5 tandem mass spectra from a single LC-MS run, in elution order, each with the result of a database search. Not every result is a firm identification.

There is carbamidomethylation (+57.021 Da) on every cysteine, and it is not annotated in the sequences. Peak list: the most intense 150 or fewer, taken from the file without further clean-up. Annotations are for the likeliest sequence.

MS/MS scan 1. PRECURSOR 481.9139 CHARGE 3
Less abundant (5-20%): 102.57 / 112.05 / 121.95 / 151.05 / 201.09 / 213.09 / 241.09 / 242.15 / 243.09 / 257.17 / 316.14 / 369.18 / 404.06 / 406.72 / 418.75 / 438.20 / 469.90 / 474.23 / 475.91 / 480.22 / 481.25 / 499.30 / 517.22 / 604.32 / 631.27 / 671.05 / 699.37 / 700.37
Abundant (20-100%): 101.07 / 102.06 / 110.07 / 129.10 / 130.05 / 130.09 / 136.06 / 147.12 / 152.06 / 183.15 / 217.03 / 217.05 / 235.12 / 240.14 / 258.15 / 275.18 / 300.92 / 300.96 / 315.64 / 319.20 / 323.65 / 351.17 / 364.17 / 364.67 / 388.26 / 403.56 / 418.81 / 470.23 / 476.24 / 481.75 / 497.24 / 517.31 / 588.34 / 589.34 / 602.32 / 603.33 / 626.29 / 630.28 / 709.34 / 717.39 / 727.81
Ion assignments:
* 101.07 = Imm-Q
* 102.06 = Imm-E
* 129.10 = y1-H2O
* 130.09 = y1-NH3
* 147.12 = y1
* 240.14 = b2
* 257.17 = y2-H2O
* 258.15 = y2-NH3
* 275.18 = y2
* 351.17 = b3-H2O
* 364.17 = b6^2+
* 364.67 = b6^2+ isotope
* 369.18 = b3
* 388.26 = y3
* 475.91 = parent-H2O^3+
* 476.24 = parent-H2O^3+ isotope
* 480.22 = b4-NH3
* 497.24 = b4
* 499.30 = y4-H2O
* 517.31 = y4
* 588.34 = y5
* 589.34 = y5 isotope
* 626.29 = b5
* 699.37 = y6-H2O
* 717.39 = y6
Matches:
- E[Dehydrated]KEQETEAEIQK [low, 50%]
- EKE[Dehydrated]QETEAEIQK [very low, 25%]
- EKEQET[Dehydrated]EAEIQK [very low, 5%]
- EKEQE[Dehydrated]TEAEIQK [very low, 5%]

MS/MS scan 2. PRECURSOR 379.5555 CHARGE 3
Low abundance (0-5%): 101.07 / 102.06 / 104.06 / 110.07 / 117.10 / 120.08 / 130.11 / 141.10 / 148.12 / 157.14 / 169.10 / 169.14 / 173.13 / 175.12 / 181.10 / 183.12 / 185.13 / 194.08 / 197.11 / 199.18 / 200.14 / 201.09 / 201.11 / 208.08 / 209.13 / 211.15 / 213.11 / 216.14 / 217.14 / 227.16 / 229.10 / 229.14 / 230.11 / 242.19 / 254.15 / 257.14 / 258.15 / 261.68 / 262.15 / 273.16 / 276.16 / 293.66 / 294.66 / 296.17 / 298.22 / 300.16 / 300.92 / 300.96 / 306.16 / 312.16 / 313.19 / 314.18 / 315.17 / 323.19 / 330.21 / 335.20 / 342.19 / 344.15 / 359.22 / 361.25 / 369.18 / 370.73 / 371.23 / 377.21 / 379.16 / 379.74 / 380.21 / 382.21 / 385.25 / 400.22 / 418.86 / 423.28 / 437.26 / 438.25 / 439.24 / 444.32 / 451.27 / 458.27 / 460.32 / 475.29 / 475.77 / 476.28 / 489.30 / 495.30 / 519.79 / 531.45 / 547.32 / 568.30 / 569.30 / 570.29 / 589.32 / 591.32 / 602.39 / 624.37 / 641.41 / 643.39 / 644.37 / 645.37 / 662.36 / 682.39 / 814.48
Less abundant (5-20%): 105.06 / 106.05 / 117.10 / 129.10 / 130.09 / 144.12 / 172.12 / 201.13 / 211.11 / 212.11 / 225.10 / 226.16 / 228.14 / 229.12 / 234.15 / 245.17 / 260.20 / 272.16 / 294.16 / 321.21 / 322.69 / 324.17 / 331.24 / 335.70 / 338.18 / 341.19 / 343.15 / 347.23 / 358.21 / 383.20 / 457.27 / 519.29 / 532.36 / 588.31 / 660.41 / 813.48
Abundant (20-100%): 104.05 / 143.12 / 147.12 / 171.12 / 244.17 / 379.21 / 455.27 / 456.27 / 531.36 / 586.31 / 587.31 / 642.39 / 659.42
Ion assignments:
* 102.06 = Imm-E
* 110.07 = Imm-H
* 129.10 = y1-H2O
* 130.09 = y1-NH3
* 130.11 = y1-H2O isotope
* 147.12 = y1
* 148.12 = y1 isotope
* 169.10 = b2-H2O
* 276.16 = y2
* 294.16 = y5^2+
* 294.66 = y5^2+ isotope
* 306.16 = b3-H2O
* 324.17 = b3
* 341.19 = y3-H2O
* 342.19 = y3-H2O isotope
* 437.26 = b4
* 458.27 = y4
* 475.77 = y8^2+
* 476.28 = y8^2+ isotope
* 519.29 = y9^2+
* 519.79 = y9^2+ isotope
* 569.30 = y5-H2O
* 570.29 = y5-NH3
* 587.31 = y5
* 682.39 = y6-H2O
* 813.48 = y7
Matches:
- VSHLIEVT[Dehydrated]EK [very low, 30%]
- VSHLIE[Dehydrated]VTEK [very low, 5%]
- something else [medium, 65%]

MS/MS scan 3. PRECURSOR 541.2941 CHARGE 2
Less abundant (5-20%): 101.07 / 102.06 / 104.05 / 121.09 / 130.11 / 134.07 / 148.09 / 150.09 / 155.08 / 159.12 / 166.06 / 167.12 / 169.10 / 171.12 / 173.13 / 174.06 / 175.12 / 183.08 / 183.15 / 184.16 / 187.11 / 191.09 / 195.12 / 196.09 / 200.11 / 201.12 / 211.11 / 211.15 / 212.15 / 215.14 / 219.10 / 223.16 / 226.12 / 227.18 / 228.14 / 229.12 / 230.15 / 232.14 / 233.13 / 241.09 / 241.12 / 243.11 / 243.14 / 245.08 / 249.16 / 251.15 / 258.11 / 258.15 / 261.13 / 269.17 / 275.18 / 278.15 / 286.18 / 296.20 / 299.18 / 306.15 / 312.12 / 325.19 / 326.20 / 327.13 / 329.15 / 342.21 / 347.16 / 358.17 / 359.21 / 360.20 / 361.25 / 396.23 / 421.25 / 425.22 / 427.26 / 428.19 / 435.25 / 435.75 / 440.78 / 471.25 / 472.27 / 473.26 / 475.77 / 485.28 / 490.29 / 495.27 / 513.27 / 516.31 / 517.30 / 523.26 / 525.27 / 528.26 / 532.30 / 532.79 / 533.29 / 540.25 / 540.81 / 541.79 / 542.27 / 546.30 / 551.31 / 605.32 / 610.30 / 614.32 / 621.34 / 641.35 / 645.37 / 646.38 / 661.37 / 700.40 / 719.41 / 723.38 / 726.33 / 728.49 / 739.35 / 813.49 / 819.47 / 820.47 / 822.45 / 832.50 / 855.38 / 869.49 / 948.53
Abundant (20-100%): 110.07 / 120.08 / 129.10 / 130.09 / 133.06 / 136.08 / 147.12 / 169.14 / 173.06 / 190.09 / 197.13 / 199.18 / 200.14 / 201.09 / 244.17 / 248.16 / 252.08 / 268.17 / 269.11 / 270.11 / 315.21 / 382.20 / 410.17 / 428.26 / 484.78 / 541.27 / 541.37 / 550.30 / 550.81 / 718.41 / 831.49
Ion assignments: no ion series assigned
Matches: not identified

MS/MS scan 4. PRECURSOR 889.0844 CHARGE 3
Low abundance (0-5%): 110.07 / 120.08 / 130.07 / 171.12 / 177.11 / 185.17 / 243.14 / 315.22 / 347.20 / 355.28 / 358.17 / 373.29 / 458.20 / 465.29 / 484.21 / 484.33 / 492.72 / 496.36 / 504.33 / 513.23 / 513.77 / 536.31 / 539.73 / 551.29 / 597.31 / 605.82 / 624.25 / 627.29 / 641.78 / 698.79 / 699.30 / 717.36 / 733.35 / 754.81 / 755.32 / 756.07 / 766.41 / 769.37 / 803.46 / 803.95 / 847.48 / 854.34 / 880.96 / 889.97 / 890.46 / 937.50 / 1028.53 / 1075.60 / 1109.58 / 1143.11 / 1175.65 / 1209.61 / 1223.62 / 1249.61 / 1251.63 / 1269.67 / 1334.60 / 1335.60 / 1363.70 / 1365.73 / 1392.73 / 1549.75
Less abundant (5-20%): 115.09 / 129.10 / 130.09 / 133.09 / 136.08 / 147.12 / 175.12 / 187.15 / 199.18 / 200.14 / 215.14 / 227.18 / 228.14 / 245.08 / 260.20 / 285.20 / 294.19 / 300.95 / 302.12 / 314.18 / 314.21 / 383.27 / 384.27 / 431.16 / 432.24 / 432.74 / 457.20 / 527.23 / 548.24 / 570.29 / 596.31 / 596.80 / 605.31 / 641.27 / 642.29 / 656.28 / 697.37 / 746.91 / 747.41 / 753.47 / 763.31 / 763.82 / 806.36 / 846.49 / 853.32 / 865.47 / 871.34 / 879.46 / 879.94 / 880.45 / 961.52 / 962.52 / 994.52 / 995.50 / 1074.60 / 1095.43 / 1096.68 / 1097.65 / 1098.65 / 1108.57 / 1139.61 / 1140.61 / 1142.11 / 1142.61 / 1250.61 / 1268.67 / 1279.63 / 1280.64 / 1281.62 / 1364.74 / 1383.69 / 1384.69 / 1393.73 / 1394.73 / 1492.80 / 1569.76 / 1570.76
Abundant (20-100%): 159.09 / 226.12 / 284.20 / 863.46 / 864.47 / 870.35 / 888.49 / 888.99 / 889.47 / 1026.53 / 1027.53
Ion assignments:
* 110.07 = Imm-H
* 120.08 = Imm-F
* 129.10 = y1-H2O
* 130.09 = y1-NH3
* 136.08 = Imm-Y
* 147.12 = y1
* 159.09 = Imm-W
* 294.19 = y2
* 358.17 = DEL internal
* 431.16 = WDE internal
* 432.24 = y7^2+
* 432.74 = y7^2+ isotope
* 457.20 = PTEE internal
* 458.20 = PTEE internal isotope
* 484.21 = b8^2+
* 513.23 = b4
* 513.77 = y8^2+
* 527.23 = PQWD internal
* 536.31 = y4
* 539.73 = b9-NH3^2+
* 548.24 = b9^2+
* 570.29 = PTEEI internal
* 624.25 = b5-H2O
* 641.27 = b10^2+
* 641.78 = b10^2+ isotope
* 656.28 = PQWDE internal
* 698.79 = b11^2+
* 717.36 = PTEEIF internal
* 763.31 = b12^2+
* 766.41 = y6
* 769.37 = PQWDEL internal
* 806.36 = b7-CH4SO
* 853.32 = b7-NH3
* 863.46 = y7
* 864.47 = y7 isotope
* 865.47 = y7 2nd isotope
* 870.35 = b7
* 1026.53 = y8
* 1027.53 = y8 isotope
* 1028.53 = y8 2nd isotope
* 1139.61 = y9
* 1140.61 = y9 isotope
* 1251.63 = y10-NH3
* 1268.67 = y10
* 1269.67 = y10 isotope
* 1383.69 = y11
* 1384.69 = y11 isotope
* 1569.76 = y12
* 1570.76 = y12 isotope
Matches:
- VM[Oxidation]HEENNPQWDELYPTEEIFK as its M+1 isotope [fairly high, 90%]
- VMH[Oxidation]EENNPQWDELYPTEEIFK as its M+1 isotope [very low, 5%]
Molecular formula: C119H170N28O40S; Order not shown by the fragments: V1-E4, E5-N7, T16-E17, E18-I19

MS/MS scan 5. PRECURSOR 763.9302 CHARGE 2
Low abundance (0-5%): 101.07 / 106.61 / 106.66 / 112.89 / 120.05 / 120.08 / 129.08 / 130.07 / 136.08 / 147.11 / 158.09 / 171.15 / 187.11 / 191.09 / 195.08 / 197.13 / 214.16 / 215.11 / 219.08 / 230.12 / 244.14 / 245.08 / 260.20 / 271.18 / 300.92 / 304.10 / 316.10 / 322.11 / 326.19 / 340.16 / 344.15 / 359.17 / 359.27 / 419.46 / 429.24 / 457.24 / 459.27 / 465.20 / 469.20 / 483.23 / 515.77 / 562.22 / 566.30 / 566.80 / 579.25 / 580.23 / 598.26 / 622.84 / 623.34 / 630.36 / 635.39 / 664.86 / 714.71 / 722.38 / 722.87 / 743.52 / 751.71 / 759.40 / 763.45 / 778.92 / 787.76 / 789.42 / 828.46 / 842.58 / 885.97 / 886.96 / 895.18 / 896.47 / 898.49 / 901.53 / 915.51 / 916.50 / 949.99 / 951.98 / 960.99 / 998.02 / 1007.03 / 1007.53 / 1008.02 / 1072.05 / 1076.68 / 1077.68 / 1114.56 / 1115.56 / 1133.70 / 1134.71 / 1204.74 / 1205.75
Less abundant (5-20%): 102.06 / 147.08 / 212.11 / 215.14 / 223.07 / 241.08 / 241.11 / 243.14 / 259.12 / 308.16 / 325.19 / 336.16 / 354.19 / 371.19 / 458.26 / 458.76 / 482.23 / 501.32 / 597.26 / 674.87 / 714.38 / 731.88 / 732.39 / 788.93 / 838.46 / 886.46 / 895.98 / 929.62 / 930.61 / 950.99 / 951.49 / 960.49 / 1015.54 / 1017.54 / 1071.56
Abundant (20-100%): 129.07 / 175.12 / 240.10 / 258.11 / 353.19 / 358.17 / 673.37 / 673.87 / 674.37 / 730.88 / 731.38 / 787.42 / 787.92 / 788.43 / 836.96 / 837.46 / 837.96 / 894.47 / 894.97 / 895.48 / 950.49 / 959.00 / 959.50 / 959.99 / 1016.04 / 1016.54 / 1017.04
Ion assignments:
* 120.08 = Imm-F
* 147.08 = a2
* 147.11 = y1
* 258.11 = b3-CH4SO
* 259.12 = b3-CH4SO isotope
* 260.20 = y2
* 304.10 = b3-H2O
* 322.11 = b3
* 359.27 = y3
* 743.52 = y7
* 842.58 = y8
* 929.62 = y9
* 1076.68 = y10
* 1077.68 = y10 isotope
* 1133.70 = y11
* 1134.71 = y11 isotope
* 1204.74 = y12
* 1205.75 = y12 isotope
Matches:
- SSM[Oxidation]AGFSVLTAVVLK as its M+1 isotope [low, 60%]
- something else [low, 40%]

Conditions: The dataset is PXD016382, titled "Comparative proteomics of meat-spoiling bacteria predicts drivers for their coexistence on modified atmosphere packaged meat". Conditions of this sample: material: bacterial cells; medium: meat simulation medium; time: exponential growth phase. Proteolysis was carried out with trypsin. The spectra come from Q Exactive HF-X, and fragmentation was by HCD.